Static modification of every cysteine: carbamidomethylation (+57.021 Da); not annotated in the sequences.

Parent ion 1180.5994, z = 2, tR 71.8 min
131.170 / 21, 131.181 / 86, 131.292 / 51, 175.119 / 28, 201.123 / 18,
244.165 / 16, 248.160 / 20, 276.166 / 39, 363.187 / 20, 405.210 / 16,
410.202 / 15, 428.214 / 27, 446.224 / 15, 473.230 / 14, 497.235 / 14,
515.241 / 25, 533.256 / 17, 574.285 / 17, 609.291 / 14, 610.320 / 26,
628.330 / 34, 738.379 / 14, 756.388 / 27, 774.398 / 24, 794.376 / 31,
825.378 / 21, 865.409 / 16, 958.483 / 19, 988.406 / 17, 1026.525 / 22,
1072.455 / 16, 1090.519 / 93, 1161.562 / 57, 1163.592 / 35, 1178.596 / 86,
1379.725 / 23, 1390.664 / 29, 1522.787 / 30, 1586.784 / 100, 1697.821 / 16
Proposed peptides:
- TVTSGSIQPVTQAPQAGQM(ox)VDTK: 99%
Modified residues: oxidation on M19
Molecular formula: C98H166N28O37S
Precursor mass error: +6.5 ppm
Explained intensity: 53%
Backbone bonds with an ion: 12 of 22
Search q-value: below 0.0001
Source protein: Rab11 family-interacting protein 5 (RAB11FIP5, Q9BXF6)
Protein positions: 561-583
Taxon: Homo sapiens
Measured neutral mass: 2359.184 Da
Order taken from the database: T1-V2, T3-G5, I7-Q8, P9-V10, T11-Q12, P14-Q15, G17-Q18, M19-V20, T22-K23
Assigned peaks: 1586.784 y15 | 1090.519 y10 | 1161.562 y11 | 628.330 b7-H2O | 794.376 y7 | 1522.787 y15-CH4SO | 1390.664 y13 | 428.214 b5-H2O | 756.388 b8-H2O | 515.241 b6-H2O | 774.398 b8 | 1026.525 y10-CH4SO | 248.160 y2 | 363.187 y3 | 201.123 b2 | 533.256 b6 | 865.409 y8 | 1697.821 y16-NH3 | 446.224 b5 | 609.291 y5

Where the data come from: Source organism: Homo sapiens. Sample conditions: strain: SUM159; material: cancer cells; resistance: MZ1-resistant; extract: total proteome. Digested with trypsin. Note that fragmentation was by HCD.